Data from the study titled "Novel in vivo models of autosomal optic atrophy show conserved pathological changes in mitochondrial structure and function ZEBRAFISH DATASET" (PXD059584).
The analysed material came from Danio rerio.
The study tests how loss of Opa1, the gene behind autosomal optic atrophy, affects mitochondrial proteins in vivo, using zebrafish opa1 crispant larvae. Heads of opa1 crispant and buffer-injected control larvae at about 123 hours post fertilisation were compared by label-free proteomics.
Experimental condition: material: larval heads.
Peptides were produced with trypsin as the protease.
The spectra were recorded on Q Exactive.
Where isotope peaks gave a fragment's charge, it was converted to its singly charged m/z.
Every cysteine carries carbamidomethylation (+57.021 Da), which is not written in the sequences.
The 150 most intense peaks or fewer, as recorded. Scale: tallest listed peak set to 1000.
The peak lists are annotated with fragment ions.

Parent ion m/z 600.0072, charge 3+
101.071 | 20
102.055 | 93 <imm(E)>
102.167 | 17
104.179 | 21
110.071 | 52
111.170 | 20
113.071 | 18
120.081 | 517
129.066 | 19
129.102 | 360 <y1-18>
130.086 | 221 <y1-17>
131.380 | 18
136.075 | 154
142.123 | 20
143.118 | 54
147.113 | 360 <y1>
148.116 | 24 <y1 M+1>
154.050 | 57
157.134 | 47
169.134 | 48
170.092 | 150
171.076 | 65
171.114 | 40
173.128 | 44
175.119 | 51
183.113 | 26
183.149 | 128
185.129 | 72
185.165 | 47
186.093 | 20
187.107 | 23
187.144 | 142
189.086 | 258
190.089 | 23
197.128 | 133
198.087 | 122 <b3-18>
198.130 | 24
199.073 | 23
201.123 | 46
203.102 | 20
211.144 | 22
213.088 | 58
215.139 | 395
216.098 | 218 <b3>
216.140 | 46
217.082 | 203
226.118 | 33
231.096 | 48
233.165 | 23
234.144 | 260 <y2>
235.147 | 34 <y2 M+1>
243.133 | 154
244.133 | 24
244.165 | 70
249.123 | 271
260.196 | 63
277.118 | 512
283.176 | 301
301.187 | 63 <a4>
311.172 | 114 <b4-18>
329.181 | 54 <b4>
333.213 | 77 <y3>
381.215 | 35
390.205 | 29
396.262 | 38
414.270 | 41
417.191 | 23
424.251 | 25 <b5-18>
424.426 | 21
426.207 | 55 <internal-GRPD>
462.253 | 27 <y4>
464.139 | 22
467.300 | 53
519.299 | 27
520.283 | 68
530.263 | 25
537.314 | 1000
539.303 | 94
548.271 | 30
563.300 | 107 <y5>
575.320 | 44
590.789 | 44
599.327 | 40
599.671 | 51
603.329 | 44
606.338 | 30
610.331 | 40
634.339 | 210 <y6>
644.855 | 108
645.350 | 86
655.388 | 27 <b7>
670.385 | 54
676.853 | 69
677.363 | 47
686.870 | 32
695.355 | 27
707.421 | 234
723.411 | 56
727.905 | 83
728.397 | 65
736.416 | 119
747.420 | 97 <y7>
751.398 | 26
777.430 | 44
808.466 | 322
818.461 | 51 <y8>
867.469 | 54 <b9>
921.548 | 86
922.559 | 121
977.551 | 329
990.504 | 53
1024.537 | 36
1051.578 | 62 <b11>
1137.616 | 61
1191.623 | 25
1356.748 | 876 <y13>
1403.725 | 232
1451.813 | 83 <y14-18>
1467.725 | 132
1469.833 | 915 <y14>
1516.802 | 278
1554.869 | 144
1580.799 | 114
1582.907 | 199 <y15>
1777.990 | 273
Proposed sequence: GGTLLGRPDIALATEVSK - 99%
Modified residues: none | Mass error: +0.1 ppm | Matched intensity: 33% | Cleavages seen: 13 of 17 | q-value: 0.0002 | Source protein: Nebulin isoform X1 (neb, A0AC58GGB3) | Organism: Danio rerio | Observed mass: 1797.000 Da